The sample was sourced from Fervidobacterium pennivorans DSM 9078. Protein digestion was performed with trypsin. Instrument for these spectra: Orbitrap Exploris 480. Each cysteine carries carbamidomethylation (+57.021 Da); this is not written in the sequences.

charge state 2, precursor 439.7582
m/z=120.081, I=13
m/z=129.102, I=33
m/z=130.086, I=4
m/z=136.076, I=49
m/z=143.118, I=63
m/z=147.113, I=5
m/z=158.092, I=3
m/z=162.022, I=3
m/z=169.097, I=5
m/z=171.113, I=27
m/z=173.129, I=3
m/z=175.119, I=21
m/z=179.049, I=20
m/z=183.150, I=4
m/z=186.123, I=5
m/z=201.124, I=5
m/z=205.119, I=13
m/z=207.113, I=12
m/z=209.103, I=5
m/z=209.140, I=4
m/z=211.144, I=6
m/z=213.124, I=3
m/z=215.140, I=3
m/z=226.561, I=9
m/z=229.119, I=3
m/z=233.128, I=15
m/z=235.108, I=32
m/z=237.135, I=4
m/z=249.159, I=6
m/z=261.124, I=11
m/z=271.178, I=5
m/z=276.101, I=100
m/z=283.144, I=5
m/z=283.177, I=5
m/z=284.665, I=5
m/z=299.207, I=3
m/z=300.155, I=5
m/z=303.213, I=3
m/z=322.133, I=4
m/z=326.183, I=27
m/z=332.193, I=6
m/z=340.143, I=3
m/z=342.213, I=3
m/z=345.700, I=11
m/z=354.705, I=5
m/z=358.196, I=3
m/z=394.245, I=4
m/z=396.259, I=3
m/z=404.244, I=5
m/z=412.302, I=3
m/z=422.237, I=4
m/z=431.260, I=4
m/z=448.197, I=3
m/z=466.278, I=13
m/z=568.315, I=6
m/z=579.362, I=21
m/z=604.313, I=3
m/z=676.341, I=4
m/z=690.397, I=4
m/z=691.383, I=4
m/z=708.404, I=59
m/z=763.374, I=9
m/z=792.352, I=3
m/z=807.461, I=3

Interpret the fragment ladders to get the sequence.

Given a precursor m/z of 439.7582 and a charge of 2+, the neutral mass equals 877.502 Da.

y series | from C-terminus | start H2O + H+ (19.018):
y1 175.119: +156.101 = R
y2 303.213: +128.094 = K
y3 466.278: +163.065 = Y
y4 579.362: +113.084 = L/I
y5 708.404: +129.042 = E
From the final y ion to the whole peptide (MH+): 170.11 = possibly A + V, or G + L/I

b-ion series, N-terminus onward, starting at 1.007 (a proton):
b2 171.113: +170.106 = possibly A + V, or G + L/I
b3 300.155: +129.042 = E

What the steps support is <gap 170.106>ELYKR; they leave the rest open. Any L could be I.

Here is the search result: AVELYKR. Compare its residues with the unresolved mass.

- AV: calculated 170.106, observed 170.106
Total: 877.502 Da calculated, 877.502 Da from the precursor.

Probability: 99%
Fragment annotation: 136.076 is Imm-Y, 143.118 is a2+, 158.092 is y1-NH3+, 171.113 is b2+, 175.119 is y1+, 201.124 is VE-CO internal, 229.119 is VE internal, 300.155 is b3+, 303.213 is y2+, 345.700 is y5-H2O++, 354.705 is y5++, 404.244 is y6++, 466.278 is y3+, 579.362 is y4+, 690.397 is y5-H2O+, 691.383 is y5-NH3+, 708.404 is y5+